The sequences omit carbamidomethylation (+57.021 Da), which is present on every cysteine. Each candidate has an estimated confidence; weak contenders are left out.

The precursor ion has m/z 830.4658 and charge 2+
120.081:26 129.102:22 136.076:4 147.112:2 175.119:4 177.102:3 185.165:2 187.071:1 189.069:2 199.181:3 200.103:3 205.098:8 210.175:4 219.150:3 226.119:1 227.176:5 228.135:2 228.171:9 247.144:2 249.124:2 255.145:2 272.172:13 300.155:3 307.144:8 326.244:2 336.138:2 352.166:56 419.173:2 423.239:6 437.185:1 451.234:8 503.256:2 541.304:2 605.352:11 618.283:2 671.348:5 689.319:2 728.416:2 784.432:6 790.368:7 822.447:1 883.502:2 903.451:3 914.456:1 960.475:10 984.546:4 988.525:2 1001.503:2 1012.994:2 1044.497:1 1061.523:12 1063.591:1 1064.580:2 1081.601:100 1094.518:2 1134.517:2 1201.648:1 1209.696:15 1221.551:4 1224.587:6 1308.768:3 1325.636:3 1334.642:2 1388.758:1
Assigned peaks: 175.119 -> y1 +R | 272.172 -> y2 +P | 671.348 -> y6 | 784.432 -> y7 +L | 883.502 -> y8 +V | 984.546 -> y9 +T | 1081.601 -> y10 +P | 541.304 -> y10^2 | 1209.696 -> y11 +K | 605.352 -> y11^2 | 1308.768 -> y12 +V | 728.416 -> y13^2 +F | 205.098 -> b2 +GF | 352.166 -> b3 +F | 451.234 -> b4 +V | 1388.758 -> b13 | 255.145 -> y2-NH3 | 1063.591 -> y10-H2O | 1064.580 -> y10-NH3 | 177.102 -> a2 | 423.239 -> a4 | 219.150 -> internal-FV-CO | 228.171 -> internal-VK | 247.144 -> internal-FV | 120.081 -> imm. F
Peptide call: GFFVKPTVLGNVEPR
Confidence: 99%
Modifications: none
Formula: C78H122N20O20
Monoisotopic mass: 1658.9144 Da
Precursor mass error: +1.6 ppm
Share of listed intensity explained: 68%
Backbone bonds with an ion: 10 of 14
From protein: Aldehyde dehydrogenase family protein (H16_A1919, Q0KAF1)
Protein's organism: Cupriavidus necator
Stretches of unproven order: G1-F2, G10-E13

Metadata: The origin of the sample is Cupriavidus necator H16. The study asks how the chemolithoautotroph Cupriavidus necator H16 allocates its proteome across growth conditions. Cells were grown in chemostats limited by fructose, formate, succinate or ammonium, with the dilution (growth) rate raised stepwise from 0.05 to 0.25 per hour. Steady-state proteomes were quantified label-free and used to constrain a resource balance analysis model. Conditions of this sample: strain: H16 (DSM 428); genome: GCA_000009285.2; material: whole cells; setting: chemostat steady state; medium: minimal medium, ammonium limitation (fructose carbon source); dilution rate: 0.25 per hour. Proteolytic enzyme: trypsin. Measured on Q Exactive HF (HCD).